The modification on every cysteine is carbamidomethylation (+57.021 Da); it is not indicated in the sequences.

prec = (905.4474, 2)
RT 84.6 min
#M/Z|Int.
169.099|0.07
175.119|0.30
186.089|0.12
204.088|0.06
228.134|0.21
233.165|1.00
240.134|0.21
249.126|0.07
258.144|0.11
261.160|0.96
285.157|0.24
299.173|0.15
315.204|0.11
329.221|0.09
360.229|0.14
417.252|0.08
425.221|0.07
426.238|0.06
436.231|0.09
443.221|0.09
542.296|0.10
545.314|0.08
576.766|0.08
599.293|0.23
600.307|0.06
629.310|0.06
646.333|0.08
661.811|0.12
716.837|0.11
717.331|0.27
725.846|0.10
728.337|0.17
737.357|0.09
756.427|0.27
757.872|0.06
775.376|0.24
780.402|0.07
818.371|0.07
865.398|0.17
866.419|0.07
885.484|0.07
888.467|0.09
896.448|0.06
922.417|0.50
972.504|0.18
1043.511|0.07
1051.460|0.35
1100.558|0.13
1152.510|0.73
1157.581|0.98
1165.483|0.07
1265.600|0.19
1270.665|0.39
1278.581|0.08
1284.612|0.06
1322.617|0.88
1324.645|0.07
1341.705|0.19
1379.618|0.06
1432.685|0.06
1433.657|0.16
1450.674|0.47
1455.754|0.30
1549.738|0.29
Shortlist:
1) FIVQGLTEGHEYNFR | 0.99
Modified residues: none
Precursor mass error: -2.4 ppm
Bond coverage: 12 of 14
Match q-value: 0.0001
Measured neutral mass: 1808.880 Da
Annotation:
y1	175.119
internal QG	186.089
internal VQ	228.134
a2	233.165
b2	261.160
internal VQG	285.157
internal QGL	299.173
b3	360.229
y3	436.231
b5	545.314
y4	599.293
y11++	661.811
y12-H2O++	716.837
y12-NH3++	717.331
y12++	725.846
y5	728.337
y13++	775.376
y6	865.398
parent-H2O++	896.448
y7	922.417
y8	1051.460
y9	1152.510
y10	1265.600
y11	1322.617
y12-NH3	1433.657
y12	1450.674
y13	1549.738

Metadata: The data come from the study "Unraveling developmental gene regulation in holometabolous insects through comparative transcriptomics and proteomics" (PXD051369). The sample was obtained from Bombyx mori. Conditions of this sample: material: whole animal; time: egg, freshly laid (white); stage: egg. The digesting enzyme was trypsin. Recorded with HCD fragmentation (instrument: Orbitrap Exploris 480).